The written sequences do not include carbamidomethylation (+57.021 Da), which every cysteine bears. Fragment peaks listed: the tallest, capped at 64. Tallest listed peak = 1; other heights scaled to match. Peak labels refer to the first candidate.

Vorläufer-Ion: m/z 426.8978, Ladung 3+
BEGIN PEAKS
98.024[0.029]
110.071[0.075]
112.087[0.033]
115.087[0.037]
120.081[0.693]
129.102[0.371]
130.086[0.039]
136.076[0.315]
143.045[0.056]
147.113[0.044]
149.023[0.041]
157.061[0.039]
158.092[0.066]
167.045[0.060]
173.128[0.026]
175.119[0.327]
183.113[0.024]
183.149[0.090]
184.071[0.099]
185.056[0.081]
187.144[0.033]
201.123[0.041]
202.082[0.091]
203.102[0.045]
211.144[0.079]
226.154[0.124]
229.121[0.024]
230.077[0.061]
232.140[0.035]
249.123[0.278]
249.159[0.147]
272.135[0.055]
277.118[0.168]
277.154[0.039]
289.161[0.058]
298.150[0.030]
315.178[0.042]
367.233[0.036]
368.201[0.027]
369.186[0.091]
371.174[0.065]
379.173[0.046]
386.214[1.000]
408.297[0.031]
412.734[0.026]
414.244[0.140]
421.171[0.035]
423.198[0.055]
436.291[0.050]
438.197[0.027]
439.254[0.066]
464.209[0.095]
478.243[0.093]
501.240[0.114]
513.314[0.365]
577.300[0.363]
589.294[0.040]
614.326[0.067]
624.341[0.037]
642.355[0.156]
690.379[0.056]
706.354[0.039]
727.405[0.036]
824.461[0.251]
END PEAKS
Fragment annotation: 112.087 (R-NH3 immonium); 158.092 (y1-NH3); 175.119 (y1); 202.082 (a2); 230.077 (b2); 272.135 (y2-NH3); 289.161 (y2); 368.201 (y3-H2O); 369.186 (y3-NH3); 386.214 (y3); 412.734 (y7^2); 436.291 (internal PKPL); 438.197 (b4-NH3); 439.254 (internal PLID); 501.240 (y4); 614.326 (y5); 727.405 (y6); 824.461 (y7)
Potential peptides:
#1 NDPKPLIDPNR 0.99
Modifications: none; Chemical formula: C55H91N17O18; Calculated monoisotopic mass: 1277.6728 Da; Measured neutral mass: 1277.672 Da

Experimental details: The sample analysed here came from Schistosoma mansoni. Protein cleavage by trypsin.